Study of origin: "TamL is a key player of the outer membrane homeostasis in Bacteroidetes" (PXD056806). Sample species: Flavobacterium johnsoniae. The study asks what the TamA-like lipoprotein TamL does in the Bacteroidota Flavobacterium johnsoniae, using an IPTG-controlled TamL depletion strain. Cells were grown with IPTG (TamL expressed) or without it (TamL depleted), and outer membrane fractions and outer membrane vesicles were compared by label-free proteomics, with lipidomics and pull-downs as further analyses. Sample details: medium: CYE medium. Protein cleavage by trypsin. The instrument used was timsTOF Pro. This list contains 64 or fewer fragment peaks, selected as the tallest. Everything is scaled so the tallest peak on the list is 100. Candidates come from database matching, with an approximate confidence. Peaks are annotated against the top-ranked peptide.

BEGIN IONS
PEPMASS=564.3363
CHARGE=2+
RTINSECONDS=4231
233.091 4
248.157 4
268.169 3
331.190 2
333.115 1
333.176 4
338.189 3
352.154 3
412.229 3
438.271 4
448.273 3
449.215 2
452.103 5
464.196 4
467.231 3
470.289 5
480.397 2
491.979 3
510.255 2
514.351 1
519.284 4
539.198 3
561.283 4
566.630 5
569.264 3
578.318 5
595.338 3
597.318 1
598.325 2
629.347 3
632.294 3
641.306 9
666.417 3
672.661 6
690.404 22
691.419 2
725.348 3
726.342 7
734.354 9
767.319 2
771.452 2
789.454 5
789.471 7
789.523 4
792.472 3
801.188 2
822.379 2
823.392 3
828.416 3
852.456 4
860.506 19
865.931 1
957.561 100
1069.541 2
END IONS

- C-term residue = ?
  Residue: lysine (K).

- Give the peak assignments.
  y2 = 248.157, y4 = 448.273, y6 = 690.404, y7 = 789.471, y8 = 860.506, y9 = 957.561, b3 = 268.169, b5 = 438.271, y7-H2O = 771.452

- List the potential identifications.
  GIPAVIESITK
How sure: firm, 99%
Not ruled out: -

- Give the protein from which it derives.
  Short-chain dehydrogenase/reductase SDR (Fjoh_1994, A5FIE3), residues 63 to 73.

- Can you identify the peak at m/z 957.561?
  That peak, m/z 957.561, is y9: the last 9 residues (PAVIESITK), charge 1+.

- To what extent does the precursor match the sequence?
  Calc. m/z 564.3372, error -1.5 ppm.

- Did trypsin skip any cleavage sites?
  Missed cleavages: none.